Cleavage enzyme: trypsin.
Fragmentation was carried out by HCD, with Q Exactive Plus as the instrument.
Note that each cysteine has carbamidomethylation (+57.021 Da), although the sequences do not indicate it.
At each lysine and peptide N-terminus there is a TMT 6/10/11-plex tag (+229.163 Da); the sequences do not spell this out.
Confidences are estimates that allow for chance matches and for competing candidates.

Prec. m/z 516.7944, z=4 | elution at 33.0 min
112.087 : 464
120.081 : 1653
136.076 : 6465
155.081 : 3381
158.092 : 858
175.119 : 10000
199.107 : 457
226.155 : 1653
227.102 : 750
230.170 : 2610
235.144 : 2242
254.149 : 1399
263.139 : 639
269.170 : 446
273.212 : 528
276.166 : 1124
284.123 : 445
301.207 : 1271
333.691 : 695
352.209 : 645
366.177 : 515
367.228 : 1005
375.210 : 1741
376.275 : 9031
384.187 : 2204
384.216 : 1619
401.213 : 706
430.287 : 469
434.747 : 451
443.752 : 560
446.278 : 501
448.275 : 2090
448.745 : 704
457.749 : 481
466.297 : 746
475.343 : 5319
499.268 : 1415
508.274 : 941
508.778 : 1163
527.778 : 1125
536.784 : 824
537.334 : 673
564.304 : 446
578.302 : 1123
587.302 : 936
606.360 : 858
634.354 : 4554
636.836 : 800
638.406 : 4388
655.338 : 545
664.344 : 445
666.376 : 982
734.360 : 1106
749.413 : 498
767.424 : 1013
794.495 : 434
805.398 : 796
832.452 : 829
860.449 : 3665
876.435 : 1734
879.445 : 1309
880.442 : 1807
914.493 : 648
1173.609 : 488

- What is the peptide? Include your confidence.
  HVAETFTGTPGVYVK
Certainty: secure, 99%

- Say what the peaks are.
  376.275 = y1, 475.343 = y2, 638.406 = y3, 794.495 = y5, 446.278 = y6++, 367.228 = b1, 466.297 = b2, 537.334 = b3, 269.170 = b3++, 666.376 = b4, 333.691 = b4++, 767.424 = b5, 384.216 = b5++, 914.493 = b6, 457.749 = b6++, 508.274 = b7++, 536.784 = b8++, 1173.609 = b9, 587.302 = b9++, 664.344 = b11++, 749.413 = b5-H2O, 375.210 = b5-H2O++, 448.745 = b6-H2O++, 499.268 = b7-H2O++, 527.778 = b8-H2O++, 578.302 = b9-H2O++, 655.338 = b11-H2O++, 155.081 = internal PG, 199.107 = internal TP, 235.144 = internal VY-CO, 254.149 = internal PGV, 263.139 = internal VY, 120.081 = immonium F, 136.076 = immonium Y, 230.170 = intact tag, 508.778 = b7++ isotope

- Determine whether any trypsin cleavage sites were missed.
  No site was missed.

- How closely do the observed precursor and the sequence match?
  The calculated value is m/z 516.7937, and the resulting error is +1.3 ppm.